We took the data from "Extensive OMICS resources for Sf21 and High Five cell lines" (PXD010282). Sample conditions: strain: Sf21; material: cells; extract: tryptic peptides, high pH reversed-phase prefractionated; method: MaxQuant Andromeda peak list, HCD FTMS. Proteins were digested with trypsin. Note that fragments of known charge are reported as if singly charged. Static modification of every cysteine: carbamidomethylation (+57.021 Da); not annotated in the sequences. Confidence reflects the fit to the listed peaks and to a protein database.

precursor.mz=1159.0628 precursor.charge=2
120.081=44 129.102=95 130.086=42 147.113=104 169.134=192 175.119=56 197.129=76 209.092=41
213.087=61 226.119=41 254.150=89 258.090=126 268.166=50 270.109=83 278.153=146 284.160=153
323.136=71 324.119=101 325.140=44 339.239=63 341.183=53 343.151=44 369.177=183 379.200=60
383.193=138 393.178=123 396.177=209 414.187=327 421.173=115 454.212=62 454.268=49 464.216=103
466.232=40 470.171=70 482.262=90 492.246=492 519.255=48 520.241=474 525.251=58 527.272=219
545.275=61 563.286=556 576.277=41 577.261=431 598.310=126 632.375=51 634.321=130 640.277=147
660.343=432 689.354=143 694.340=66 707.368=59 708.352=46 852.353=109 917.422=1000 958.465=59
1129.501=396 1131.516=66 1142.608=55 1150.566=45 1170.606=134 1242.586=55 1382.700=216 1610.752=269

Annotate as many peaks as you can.
y1+ +K at 147.11, y2+ +M at 278.15, y3+ +D at 393.18, y4+ +A at 464.22, y5+ +V at 563.29, y6+ +P at 660.34, y8+ +PC at 917.42, y10+ +PD at 1129.50, y11+ +I at 1242.59, y15+ at 1610.75, b2+ +QP at 226.12, b7+ at 707.37, y1-H2O+ at 129.10, y1-NH3+ at 130.09, y5-H2O+ at 545.28, b2-NH3+ at 209.09, b3-H2O+ at 323.14, b3-NH3+ at 324.12, b4-NH3+ at 421.17, b5-H2O+ at 519.26, b5-NH3+ at 520.24, b6-H2O+ at 576.28, b6-NH3+ at 577.26, b7-H2O+ at 689.35, b10-H2O+ at 958.47, b12-H2O+ at 1170.61, b14-H2O+ at 1382.70, PV-CO internal at 169.13, PV internal at 197.13, PD internal at 213.09, PVG internal at 254.15, PC internal at 258.09, GLP internal at 268.17, PGD internal at 270.11, DPVG internal at 369.18, LPGD internal at 383.19, PCPV internal at 454.21, PDPVG internal at 466.23, PDPC internal at 470.17, PGDVI internal at 482.26, PCPVA internal at 525.25, PCPVAD internal at 640.28

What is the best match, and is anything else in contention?
QPDPVGLPGDVIPDPCPVADMK
Reliability: 99%
Could also be: n/a

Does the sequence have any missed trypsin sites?
No missed cleavages.

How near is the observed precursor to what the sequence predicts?
Theory gives m/z 1159.0638; the error is then -0.8 ppm.